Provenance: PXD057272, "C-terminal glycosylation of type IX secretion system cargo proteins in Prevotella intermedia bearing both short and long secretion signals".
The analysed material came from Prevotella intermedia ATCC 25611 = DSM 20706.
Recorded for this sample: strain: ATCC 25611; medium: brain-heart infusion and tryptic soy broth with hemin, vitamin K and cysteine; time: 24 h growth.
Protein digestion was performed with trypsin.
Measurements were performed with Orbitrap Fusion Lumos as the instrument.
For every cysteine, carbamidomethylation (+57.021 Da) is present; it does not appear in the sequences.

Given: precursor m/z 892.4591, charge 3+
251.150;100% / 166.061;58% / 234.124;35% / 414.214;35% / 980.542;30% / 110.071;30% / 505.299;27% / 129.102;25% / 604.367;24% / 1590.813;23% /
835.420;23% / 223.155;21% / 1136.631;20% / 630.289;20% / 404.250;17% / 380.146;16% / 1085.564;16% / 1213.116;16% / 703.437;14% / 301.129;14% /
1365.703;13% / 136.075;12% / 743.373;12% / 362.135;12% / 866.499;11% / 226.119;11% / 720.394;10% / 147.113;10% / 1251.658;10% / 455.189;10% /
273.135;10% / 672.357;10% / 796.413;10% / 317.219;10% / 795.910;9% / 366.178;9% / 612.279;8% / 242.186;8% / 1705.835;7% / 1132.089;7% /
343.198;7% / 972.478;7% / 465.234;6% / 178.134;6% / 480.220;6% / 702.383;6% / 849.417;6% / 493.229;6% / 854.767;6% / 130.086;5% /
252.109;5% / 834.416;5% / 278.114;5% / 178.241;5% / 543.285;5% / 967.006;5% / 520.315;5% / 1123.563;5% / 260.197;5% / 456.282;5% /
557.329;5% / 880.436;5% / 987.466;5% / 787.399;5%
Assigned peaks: {"251.150": "b_2", "414.214": "b_3", "980.542": "y_9", "110.071": "immonium H", "505.299": "y_5", "129.102": "y_1-H2O", "604.367": "y_6", "1590.813": "y_15", "223.155": "a_2", "1136.631": "y_11", "630.289": "b_5", "404.250": "y_4", "380.146": "int. YSE", "1085.564": "b_9", "1213.116": "y_22++", "703.437": "y_7", "301.129": "int. HY", "1365.703": "y_13", "136.075": "immonium Y", "743.373": "b_6", "362.135": "int. YSE-H2O", "866.499": "y_8", "226.119": "int. PQ", "147.113": "y_1", "1251.658": "y_12", "455.189": "int. DPQN", "273.135": "int. HY-CO", "796.413": "y_15++ isotope", "317.219": "y_3", "795.910": "y_15++", "612.279": "b_5-H2O", "242.186": "y_2-H2O", "1705.835": "y_16", "343.198": "int. KVD", "493.229": "int. YSEI", "854.767": "y_23+++", "130.086": "y_1-NH3", "278.114": "int. NY", "543.285": "b_9++", "967.006": "y_18++", "260.197": "y_2", "456.282": "int. IKVD", "787.399": "y_15-NH3++"}
Rank 1: IHYSEIKVDPQNDGVNYVVTSGLK
P(correct): 0.99
Formula: C119H187N31O39
Monoisotopic mass: 2674.3602 Da
Error: -1.8 ppm
Intensity explained: 74%
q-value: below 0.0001
Precursor neutral mass: 2674.355 Da
Probable co-eluting peptide: EVHNPSGLPEPTM(ox)IEHIEEPYIK (3+), giving b_3 366.178, b_4 480.220, y_4 520.315, b_8 834.416